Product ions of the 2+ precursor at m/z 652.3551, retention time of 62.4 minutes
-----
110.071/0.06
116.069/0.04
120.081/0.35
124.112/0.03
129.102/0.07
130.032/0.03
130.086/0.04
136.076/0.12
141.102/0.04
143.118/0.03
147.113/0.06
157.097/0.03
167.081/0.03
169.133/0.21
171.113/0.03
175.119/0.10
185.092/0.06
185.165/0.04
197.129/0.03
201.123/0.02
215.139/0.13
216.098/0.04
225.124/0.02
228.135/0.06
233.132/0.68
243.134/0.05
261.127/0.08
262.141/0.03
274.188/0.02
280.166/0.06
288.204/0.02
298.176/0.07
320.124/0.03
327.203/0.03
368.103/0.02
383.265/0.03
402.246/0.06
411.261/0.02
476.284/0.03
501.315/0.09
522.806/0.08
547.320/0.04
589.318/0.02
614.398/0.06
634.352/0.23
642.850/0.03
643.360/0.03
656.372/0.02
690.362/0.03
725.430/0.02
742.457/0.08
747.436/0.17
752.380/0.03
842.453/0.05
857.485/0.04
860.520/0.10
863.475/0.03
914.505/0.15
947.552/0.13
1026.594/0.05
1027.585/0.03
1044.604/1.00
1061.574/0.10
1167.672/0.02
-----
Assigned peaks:
- y1 +R, 175.119
- y2 +V, 274.188
- y3 +Q, 402.246
- y4 +V, 501.315
- y5 +L, 614.398
- y6 +Q, 742.457
- y7 +D, 857.485
- y8 +G, 914.505
- y9 +F, 1061.574
- b2 +EL, 243.134
- y6-NH3, 725.430
- b2-H2O, 225.124
- a2, 215.139
- int. FGD, 320.124
- int. VQV, 327.203
- imm F, 120.081
Putative IDs:
* ELFGDQLVQVR [very strong, 99%]
Elemental formula: C58H94N16O18 | Calculated mass: 1302.6932 Da | Precursor error: +1.9 ppm | Intensity explained: 24% | From protein: DNA-directed DNA polymerase (dnaX, A0A857DGB3) | Residues: 545-555 | Taxon: Dehalobacter restrictus | Measured neutral mass: 1302.696 Da | Residues the ladder does not order: E1-L2
Probably mixed in: M[Oxidation]IPSLISASTLR, 2+, precursor 652.87. Ions: b2 261.127, y2 288.204, y4 476.284, y5 547.320, y6 634.352, y7 747.436, y8 860.520, y9 947.552, y10 1044.604

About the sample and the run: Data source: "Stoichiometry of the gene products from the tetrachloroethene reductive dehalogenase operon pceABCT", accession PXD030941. Taxon: Dehalobacter restrictus. Digestion: trypsin. Fragmentation by HCD; spectra measured on Orbitrap Exploris 480.